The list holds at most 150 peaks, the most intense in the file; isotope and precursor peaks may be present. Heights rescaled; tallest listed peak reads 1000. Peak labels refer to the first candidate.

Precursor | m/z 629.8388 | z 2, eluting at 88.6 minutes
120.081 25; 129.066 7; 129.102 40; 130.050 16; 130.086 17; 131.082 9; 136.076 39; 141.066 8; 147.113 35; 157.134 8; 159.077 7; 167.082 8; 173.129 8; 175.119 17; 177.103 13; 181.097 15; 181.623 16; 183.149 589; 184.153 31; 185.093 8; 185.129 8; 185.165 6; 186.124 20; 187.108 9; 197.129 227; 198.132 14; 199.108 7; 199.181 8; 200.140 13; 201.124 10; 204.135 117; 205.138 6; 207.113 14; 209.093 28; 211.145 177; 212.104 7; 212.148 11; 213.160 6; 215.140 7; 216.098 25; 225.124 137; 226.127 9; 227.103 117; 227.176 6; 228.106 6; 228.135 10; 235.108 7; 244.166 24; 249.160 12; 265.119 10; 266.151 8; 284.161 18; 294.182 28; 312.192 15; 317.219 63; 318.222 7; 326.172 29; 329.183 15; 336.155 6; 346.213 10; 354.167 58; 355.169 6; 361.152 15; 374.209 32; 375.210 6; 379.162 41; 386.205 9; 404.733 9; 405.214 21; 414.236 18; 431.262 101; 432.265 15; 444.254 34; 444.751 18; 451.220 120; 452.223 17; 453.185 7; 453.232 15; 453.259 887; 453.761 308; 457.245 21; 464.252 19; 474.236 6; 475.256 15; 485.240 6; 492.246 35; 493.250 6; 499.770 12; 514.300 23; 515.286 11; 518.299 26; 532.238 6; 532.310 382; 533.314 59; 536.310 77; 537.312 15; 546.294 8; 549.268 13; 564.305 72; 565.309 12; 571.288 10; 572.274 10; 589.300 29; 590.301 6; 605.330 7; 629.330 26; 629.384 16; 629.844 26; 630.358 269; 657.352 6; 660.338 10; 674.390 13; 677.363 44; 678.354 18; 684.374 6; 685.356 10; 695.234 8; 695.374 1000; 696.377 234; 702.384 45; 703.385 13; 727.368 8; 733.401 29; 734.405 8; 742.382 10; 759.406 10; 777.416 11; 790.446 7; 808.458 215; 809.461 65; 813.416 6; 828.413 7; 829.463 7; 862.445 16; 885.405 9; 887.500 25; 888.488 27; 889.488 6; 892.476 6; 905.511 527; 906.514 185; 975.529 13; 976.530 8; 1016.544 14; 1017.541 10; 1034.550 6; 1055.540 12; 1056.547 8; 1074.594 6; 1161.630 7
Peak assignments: y1-H2O 129.102 | y1-NH3 130.086 | immonium Y 136.076 | y1 147.113 | internal-PI-CO 183.149 | internal-PI-CO isotope 184.153 | y2-H2O 186.124 | y2-NH3 187.108 | a2 197.129 | a2 isotope 198.132 | internal-EP-CO 199.108 | internal-NL-CO 200.140 | y2 204.135 | y2 isotope 205.138 | b2-H2O 207.113 | internal-EP-H2O 209.093 | internal-PI 211.145 | internal-PI isotope 212.148 | internal-TN 216.098 | b2 225.124 | b2 isotope 226.127 | internal-EP 227.103 | internal-EP isotope 228.106 | internal-NL 228.135 | internal-YT 265.119 | y3 317.219 | y3 isotope 318.222 | a3 326.172 | internal-TNL 329.183 | b3-H2O 336.155 | b3 354.167 | b3 isotope 355.169 | internal-YTN-H2O 361.152 | internal-PIY 374.209 | internal-PIY isotope 375.210 | internal-YTN 379.162 | internal-TNLG 386.205 | y7^2+ 404.733 | y4-NH3 414.236 | y4 431.262 | y4 isotope 432.265 | y8-H2O^2+ 444.254 | b4 451.220 | b4 isotope 452.223 | y8^2+ 453.259 | y8^2+ isotope 453.761 | internal-PIYT 475.256 | internal-IYTN 492.246 | internal-IYTN isotope 493.250 | y5-H2O 514.300 | y5-NH3 515.286 | y5 532.310 | y5 isotope 533.314 | a5 536.310 | a5 isotope 537.312 | b5-H2O 546.294 | b5 564.305 | b5 isotope 565.309 | internal-PIYTN 589.300 | internal-PIYTN isotope 590.301 | y6-H2O 677.363 | y6 695.374 | y6 isotope 696.377 | internal-PIYTNL 702.384 | internal-PIYTNL isotope 703.385 | b6 727.368 | y7-H2O 790.446 | y7 808.458 | y7 isotope 809.461 | b7 828.413 | y8-H2O 887.500 | y8-NH3 888.488 | y8-NH3 isotope 889.488 | y8 905.511 | y8 isotope 906.514 | y9-H2O 1016.544 | y9-H2O isotope 1017.541 | y9 1034.550 | b9 1055.540 | b9 isotope 1056.547
Sequence: (pyro)-QLEPIYTNLGK
How sure: 0.99
Modifications: cyclisation to pyroglutamate on the N-terminus
Molecular formula: C58H91N13O18
Monoisotopic mass: 1257.6605 Da
Mass error: +2.0 ppm
Matched intensity: 86%
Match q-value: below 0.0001

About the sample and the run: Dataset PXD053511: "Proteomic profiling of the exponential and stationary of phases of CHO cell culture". The origin of the sample is Cricetulus griseus. Conditions of this sample: strain: CHO-K1GS (non-antibody producing); material: cell pellet; medium: CD FortiCHO with 4 mM L-glutamine; treatment: cycloheximide before harvest; dose: 100 µg/ml for 5 min; time: 96 h (exponential phase). Peptides were produced with trypsin as the protease. Peptides were fragmented with HCD and the spectra were recorded on Orbitrap Eclipse.